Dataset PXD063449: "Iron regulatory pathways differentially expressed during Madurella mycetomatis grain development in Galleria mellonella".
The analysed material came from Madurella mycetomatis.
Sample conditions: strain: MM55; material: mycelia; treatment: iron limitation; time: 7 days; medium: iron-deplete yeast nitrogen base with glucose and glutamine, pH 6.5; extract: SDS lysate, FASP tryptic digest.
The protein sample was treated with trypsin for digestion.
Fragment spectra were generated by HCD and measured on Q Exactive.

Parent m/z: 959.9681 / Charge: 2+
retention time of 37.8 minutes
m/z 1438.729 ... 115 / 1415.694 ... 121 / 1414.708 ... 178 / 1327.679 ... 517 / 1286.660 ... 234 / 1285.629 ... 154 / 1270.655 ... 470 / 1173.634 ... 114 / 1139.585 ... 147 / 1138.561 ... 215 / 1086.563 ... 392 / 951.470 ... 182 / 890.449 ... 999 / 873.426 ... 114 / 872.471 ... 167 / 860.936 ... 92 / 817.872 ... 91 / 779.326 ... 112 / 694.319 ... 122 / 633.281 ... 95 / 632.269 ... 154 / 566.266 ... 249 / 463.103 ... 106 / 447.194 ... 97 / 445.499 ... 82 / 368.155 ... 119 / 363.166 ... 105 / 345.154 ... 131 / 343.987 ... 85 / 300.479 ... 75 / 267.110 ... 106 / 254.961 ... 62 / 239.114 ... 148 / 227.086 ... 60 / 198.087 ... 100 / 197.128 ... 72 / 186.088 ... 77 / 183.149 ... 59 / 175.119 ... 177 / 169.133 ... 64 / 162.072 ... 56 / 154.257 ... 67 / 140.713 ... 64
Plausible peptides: {"QSFTQGPSPVPVQGGGYGR": "fairly confident, 90%"}
Formula: C84H127N25O27 | Calculated mass: 1917.9333 Da | Mass error: -6.1 ppm | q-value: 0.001 | Protein: ATP-dependent RNA helicase DED1 (MMYC01_206606, A0A175VY85) | Residues: 239-257 | Observed mass: 1917.922 Da | Specificity: one end was not made by the enzyme
Peak assignments:
- 175.12: y1
- 566.27: y6
- 694.32: y7
- 890.45: y9
- 1086.56: y11
- 1270.66: y13
- 1327.68: y14
- 363.17: b3
- 873.43: y9-NH3
- 198.09: b2-H2O
- 345.15: b3-H2O
- 447.19: b4-NH3
- 632.27: b6-NH3
- 951.47: precursor-NH3²⁺
- 169.13: internal PV-CO
- 186.09: internal QG
- 197.13: internal PV